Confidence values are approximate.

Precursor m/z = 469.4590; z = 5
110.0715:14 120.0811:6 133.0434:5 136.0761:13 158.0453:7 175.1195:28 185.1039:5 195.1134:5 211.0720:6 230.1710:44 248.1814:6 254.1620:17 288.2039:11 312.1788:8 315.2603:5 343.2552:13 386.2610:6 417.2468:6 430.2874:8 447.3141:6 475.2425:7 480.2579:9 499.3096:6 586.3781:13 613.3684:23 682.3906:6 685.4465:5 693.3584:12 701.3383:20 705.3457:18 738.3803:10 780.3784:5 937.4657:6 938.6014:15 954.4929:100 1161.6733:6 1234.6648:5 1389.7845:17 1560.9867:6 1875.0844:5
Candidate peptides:
1) [TMT6plex]-LSC[Carbamidomethyl]DVK[TMT6plex]LDPRPEYHR 99%
Elemental formula: C97[13C]8H169N27[15N]2O29S
Calculated monoisotopic mass: 2342.2571 Da
Mass error: +0.7 ppm
Matched intensity: 70%
Bonds covered: 9 of 14
From protein: Gephyrin (GPHN, Q9NQX3)
Location: 661-675
Species: Homo sapiens
Order not fixed by the main ion series: C3-D4, V5-K6, L7-D8, P9-R10, P11-E12
Identified fragments: [(110.0715, "H immonium"), (133.0434, "C(cam) immonium"), (136.0761, "Y immonium"), (175.1195, "y1"), (230.1710, "intact tag"), (254.1620, "internal PR"), (312.1788, "y2"), (315.2603, "a1"), (343.2552, "b1"), (430.2874, "b2"), (475.2425, "y3"), (480.2579, "internal PRPE"), (586.3781, "internal K[TMT6plex]LD"), (685.4465, "internal DVK[TMT6plex]L"), (701.3383, "y5"), (705.3457, "b4"), (780.3784, "internal PRPEYH"), (937.4657, "y7-NH3"), (954.4929, "y7"), (1161.6733, "b6"), (1389.7845, "b8")]

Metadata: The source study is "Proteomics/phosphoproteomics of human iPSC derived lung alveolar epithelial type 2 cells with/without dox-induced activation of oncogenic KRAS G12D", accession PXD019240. The origin of the sample is Homo sapiens. Sample conditions: strain: iPSC line with NKX2-1 GFP and SFTPC tdTomato reporters; material: iPSC-derived alveolar epithelial type 2 cells; genotype: doxycycline-inducible KRAS G12D in AAVS1; extract: whole proteome; tmt mix: doxycycline vs vehicle. Peptides were generated by digestion with trypsin. Instrument of acquisition: Q Exactive HF-X. Fragments with a clear isotope pattern were recalculated as singly charged ions.